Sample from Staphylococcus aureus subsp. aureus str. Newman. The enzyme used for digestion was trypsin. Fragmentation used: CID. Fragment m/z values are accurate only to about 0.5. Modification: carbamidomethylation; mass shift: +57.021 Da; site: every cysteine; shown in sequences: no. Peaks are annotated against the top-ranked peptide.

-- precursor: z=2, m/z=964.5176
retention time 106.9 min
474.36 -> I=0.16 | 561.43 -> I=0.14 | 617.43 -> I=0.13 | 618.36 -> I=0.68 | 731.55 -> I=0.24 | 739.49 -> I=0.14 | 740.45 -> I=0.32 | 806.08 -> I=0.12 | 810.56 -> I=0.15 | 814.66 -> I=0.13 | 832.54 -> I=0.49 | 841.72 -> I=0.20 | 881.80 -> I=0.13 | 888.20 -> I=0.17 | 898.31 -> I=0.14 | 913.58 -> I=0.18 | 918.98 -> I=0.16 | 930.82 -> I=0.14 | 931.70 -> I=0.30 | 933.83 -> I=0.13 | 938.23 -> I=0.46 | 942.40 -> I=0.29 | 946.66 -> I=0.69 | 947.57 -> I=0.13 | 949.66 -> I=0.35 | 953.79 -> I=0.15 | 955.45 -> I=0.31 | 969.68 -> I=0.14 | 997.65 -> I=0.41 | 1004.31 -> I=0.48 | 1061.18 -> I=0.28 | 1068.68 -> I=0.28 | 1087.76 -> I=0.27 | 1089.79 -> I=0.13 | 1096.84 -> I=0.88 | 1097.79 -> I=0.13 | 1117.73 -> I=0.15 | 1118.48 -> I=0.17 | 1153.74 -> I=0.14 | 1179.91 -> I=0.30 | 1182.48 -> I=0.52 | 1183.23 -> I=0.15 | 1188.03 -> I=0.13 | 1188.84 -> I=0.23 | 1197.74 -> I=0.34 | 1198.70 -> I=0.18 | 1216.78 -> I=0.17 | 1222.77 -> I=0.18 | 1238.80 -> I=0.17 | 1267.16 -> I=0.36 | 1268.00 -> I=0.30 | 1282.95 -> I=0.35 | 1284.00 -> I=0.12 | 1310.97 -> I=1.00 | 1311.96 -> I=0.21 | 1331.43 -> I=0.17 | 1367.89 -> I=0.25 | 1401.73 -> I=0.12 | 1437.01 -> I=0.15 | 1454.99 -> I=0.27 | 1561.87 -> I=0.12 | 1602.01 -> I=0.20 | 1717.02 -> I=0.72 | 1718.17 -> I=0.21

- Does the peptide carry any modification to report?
  Yes, it carries a heavy SILAC label on R1 and a heavy SILAC label on K18.

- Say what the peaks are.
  [(1310.97, "b12"), (1096.84, "b10"), (1717.02, "b16"), (618.36, "y6"), (832.54, "y8"), (997.65, "b9"), (1197.74, "b11"), (740.45, "b6"), (955.45, "p-H2O++"), (931.70, "y9"), (1454.99, "b14"), (1087.76, "y11"), (1367.89, "b13"), (731.55, "y7"), (1188.84, "y12"), (1718.17, "b16 isotope"), (1311.96, "b12 isotope"), (841.72, "b7"), (1602.01, "b15"), (913.58, "y9-H2O"), (1198.70, "b11 isotope"), (474.36, "y4"), (1437.01, "b14-H2O"), (969.68, "a9"), (561.43, "y5"), (1097.79, "b10 isotope"), (881.80, "y17++ or b8-NH3"), (1561.87, "y15")]

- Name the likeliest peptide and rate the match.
  R(+10)LSPFETGVVTIGSFDGK(+8) (very strong, 99%)

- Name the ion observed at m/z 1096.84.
  The signal at m/z 1096.84 is annotated b10: the first 10 residues (RLSPFETGVV), charge 1+.

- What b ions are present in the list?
  b6, b7, b9, b10, b11, b12, b13, b14, b15 and b16.

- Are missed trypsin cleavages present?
  Count: 0.

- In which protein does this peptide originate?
  Peptidase M20 dimerisation domain-containing protein (NWMN_0047, A0A0H3K5J0), residues 229 to 246.